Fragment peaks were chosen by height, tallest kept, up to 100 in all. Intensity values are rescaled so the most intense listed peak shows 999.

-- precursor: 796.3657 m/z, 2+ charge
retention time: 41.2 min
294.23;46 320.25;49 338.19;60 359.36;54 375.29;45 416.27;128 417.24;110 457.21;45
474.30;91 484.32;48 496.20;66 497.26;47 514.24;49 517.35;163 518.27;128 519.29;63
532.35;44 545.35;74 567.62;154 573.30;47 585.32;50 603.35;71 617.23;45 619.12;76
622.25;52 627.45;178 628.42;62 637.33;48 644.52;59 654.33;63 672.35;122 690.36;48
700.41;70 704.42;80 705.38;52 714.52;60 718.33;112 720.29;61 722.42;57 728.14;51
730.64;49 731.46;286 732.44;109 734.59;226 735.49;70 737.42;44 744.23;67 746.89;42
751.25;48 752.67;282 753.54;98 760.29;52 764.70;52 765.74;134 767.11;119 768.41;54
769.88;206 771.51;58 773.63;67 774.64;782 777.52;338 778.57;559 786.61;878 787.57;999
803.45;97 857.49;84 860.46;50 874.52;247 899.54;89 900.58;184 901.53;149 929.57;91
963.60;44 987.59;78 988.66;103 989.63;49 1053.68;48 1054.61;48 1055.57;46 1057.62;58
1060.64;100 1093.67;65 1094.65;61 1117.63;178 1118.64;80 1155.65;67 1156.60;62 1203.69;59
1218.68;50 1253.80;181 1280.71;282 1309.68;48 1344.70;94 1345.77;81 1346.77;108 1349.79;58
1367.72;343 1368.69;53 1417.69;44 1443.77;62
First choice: SHSYGWAAEEAVER
Conf.: 0.99
Modified residues: none
Molecular formula: C69H98N20O24
Precursor error: +6.6 ppm
Bond coverage: 10 of 13
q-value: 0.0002
From protein: Cysteine desulfurase IscS (iscS, A0A1E7YX73)
Protein's organism: Acidithiobacillus caldus
Neutral mass: 1590.717 Da
Labelled peaks: 294.23 = b3-18, 474.30 = y4, 514.24 = b5-18, 532.35 = b5, 585.32 = y5-18, 603.35 = y5, 690.36 = a6, 700.41 = b6-18, 714.52 = y6-18, 718.33 = b6, 732.44 = y6, 787.57 = precursor-18(2+), 803.45 = y7, 857.49 = y8-17, 860.46 = b8, 874.52 = y8, 1060.64 = y9, 1117.63 = y10, 1280.71 = y11, 1349.79 = y12-18, 1367.72 = y12, 1368.69 = y12 isotope, 1417.69 = b13

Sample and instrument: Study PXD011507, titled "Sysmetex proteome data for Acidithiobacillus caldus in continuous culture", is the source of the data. The sample analysed here came from Acidithiobacillus caldus. Recorded for this sample: strain: DSM 8584; genome: GCF_000175575.2; setting: axenic continuous culture, 38 °C; medium: Mackintosh basal salt medium with 5 mM potassium tetrathionate, pH 2.0. Protein cleavage by trypsin. How were the spectra acquired? On LTQ Orbitrap Elite, using CID. Fragment m/z values are accurate only to about 0.5.